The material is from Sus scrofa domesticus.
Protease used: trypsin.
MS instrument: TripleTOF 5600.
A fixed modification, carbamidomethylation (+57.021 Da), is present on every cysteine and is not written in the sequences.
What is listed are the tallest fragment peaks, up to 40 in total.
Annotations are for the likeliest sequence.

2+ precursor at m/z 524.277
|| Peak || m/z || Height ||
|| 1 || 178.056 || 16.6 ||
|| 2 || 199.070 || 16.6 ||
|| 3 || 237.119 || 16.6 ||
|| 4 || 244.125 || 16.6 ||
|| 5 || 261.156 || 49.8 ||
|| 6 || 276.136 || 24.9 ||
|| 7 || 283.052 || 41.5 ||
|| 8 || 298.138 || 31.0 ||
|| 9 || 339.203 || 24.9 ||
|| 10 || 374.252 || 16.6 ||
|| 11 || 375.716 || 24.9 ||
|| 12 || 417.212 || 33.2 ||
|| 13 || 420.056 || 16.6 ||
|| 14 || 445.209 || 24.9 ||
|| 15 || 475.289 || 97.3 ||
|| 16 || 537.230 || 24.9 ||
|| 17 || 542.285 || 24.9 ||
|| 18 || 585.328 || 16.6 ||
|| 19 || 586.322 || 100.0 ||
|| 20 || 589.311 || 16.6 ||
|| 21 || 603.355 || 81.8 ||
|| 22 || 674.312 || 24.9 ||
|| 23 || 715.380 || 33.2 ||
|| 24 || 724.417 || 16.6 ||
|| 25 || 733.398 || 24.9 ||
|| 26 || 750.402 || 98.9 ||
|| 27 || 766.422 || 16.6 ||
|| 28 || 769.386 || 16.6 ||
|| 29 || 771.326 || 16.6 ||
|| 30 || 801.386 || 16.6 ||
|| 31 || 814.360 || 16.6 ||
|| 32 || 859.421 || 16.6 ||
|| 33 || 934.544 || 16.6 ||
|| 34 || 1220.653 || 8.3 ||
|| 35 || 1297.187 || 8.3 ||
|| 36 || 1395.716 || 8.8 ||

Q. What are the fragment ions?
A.
ion	m/z
y2	261.156
y4	475.289
y5	603.355
y6	750.402
y6++	375.716
b2	199.070
b3	298.138
b4	445.209
b6	674.312
y2-NH3	244.125
y5-H2O	585.328
y5-NH3	586.322
y6-NH3	733.398
b7-H2O	769.386
a4	417.212
int. FQ	276.136

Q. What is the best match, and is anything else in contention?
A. (pyro)-QSVFQTLNK (prob. 0.99)

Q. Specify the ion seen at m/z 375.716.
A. It is y6++ at m/z 375.716: the last 6 residues (FQTLNK), charge 2+.

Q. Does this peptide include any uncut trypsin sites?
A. None.